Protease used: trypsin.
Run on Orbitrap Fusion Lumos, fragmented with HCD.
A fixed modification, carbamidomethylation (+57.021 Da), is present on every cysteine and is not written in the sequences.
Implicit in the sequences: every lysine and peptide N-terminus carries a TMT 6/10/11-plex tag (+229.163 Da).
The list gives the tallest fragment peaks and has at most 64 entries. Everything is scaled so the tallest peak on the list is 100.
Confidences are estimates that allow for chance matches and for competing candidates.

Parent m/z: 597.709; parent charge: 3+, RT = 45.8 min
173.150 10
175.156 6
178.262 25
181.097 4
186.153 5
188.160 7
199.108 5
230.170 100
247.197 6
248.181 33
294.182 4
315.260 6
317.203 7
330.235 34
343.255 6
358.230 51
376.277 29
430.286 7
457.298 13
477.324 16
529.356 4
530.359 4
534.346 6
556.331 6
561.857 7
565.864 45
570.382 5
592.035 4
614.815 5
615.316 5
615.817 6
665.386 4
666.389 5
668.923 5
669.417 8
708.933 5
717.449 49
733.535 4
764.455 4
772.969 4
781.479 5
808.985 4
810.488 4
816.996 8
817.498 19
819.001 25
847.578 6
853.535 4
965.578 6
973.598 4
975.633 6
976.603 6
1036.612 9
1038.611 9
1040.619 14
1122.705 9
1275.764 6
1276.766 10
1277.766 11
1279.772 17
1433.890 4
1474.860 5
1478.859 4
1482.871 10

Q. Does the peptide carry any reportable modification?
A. Negative.

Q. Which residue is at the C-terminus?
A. Lysine, written K.

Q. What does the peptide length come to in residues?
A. Peptide length = 9 residues.

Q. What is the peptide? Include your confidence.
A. {"QPTIFQNKK": 0.99}

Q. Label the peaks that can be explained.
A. 376.277 y1+; 733.535 y2+; 847.578 y3+; 975.633 y4+; 1122.705 y5+; 561.857 y5++; 668.923 y7++; 1433.890 y8+; 717.449 y8++; 358.230 b1+; 556.331 b3+; 669.417 b4+; 708.933 y8-NH3++; 330.235 a1+; 592.035 p-NH3+++; 230.170 whole tag

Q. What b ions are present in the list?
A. b1, b3 and b4.

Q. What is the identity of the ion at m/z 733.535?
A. The ion y2+ accounts for m/z 733.535: the last 2 residues (KK), charge 1+.

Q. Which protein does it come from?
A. Small ribosomal subunit protein uS17 (Rps11, G3I004), residues 13 to 21.

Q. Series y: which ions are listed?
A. y1, y2, y3, y4, y5, y7 and y8.